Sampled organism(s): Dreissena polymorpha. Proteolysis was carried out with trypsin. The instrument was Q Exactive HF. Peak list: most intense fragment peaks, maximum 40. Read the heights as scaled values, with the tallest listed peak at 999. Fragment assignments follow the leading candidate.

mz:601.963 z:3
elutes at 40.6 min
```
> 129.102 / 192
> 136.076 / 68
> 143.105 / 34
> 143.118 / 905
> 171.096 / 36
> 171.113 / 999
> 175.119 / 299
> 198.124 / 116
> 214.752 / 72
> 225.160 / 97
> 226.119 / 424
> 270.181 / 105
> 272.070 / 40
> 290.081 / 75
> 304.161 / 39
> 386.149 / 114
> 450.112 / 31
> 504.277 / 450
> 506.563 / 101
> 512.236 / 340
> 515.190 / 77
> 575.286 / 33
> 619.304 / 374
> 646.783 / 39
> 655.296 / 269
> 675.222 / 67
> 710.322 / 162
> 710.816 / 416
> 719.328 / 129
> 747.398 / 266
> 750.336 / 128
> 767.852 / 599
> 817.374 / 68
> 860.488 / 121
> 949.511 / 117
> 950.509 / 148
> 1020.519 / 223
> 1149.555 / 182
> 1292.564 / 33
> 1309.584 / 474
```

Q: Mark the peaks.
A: b2 = 171.113 | a2 = 143.118 | y12²⁺ = 767.852 | y10 = 1309.584 | y4 = 504.277 | int. PQ = 226.119 | y11-NH3²⁺ = 710.816 | y5 = 619.304 | y12³⁺ = 512.236 | y1 = 175.119 | y10²⁺ = 655.296 | y6 = 747.398 | y8 = 1020.519 | y9 = 1149.555 | y11-H2O²⁺ = 710.322 | y11²⁺ = 719.328 | y7 = 860.488 | int. PQ-CO = 198.124 | int. PQC[Carbamidomethyl] = 386.149 | b3 = 270.181 | int. PQC[Carbamidomethyl]E = 515.190 | int. C[Carbamidomethyl]E = 290.081 | int. PQC[Carbamidomethyl]EC[Carbamidomethyl] = 675.222 | int. C[Carbamidomethyl]E-H2O = 272.070 | y2 = 304.161 | y10-NH3²⁺ = 646.783 | y10-NH3 = 1292.564 | y9²⁺ = 575.286 | int. C[Carbamidomethyl]EC[Carbamidomethyl] = 450.112

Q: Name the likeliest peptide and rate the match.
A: AVVPQC[Carbamidomethyl]EC[Carbamidomethyl]LKDTVER (very strong, 99%)